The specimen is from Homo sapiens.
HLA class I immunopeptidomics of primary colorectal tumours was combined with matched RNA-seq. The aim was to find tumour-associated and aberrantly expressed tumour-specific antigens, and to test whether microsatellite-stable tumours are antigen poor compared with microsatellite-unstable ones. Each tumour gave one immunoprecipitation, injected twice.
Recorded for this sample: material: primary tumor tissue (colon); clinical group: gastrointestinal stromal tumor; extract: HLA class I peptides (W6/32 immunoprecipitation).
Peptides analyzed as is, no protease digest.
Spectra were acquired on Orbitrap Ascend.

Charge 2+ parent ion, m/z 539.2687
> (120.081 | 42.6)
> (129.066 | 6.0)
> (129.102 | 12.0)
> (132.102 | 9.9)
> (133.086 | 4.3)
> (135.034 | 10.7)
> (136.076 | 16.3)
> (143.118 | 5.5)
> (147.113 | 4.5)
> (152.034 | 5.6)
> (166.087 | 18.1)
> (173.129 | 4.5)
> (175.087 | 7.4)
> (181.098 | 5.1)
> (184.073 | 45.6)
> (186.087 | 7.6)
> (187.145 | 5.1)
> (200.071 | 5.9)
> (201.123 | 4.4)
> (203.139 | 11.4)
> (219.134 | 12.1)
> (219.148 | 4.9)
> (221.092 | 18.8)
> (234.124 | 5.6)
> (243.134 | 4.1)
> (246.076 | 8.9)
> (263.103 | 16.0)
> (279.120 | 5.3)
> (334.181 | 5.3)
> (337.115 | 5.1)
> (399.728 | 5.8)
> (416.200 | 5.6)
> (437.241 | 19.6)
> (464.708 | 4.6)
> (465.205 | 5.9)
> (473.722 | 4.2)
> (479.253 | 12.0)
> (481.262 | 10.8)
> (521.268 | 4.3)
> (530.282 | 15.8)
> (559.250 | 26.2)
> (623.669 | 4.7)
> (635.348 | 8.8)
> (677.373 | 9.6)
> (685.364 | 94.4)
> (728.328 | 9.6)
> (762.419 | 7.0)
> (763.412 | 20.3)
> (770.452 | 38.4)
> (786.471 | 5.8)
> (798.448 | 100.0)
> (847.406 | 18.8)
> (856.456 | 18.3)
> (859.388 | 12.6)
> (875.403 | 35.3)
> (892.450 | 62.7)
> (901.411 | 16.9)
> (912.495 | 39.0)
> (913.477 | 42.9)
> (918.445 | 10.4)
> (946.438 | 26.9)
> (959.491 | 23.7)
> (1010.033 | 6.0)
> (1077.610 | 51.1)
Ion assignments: [(892.450, "y7"), (120.081, "F immonium"), (875.403, "b7"), (946.438, "b8"), (763.412, "y6"), (847.406, "a7"), (479.253, "y4"), (203.139, "y2"), (918.445, "a8"), (132.102, "y1"), (728.328, "b6"), (635.348, "y5"), (186.087, "b2"), (465.205, "b8-17^2"), (473.722, "b8^2")]
Possible peptides:
1. GQEQREFAL, probability 0.99
Formula: C46H72N14O16
Theoretical neutral mass: 1076.5251 Da
Error: -2.1 ppm
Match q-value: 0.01
Protein match: Probable ATP-dependent RNA helicase DDX23 (DDX23, Q9BUQ8)
Residues: 699-707
Species: Homo sapiens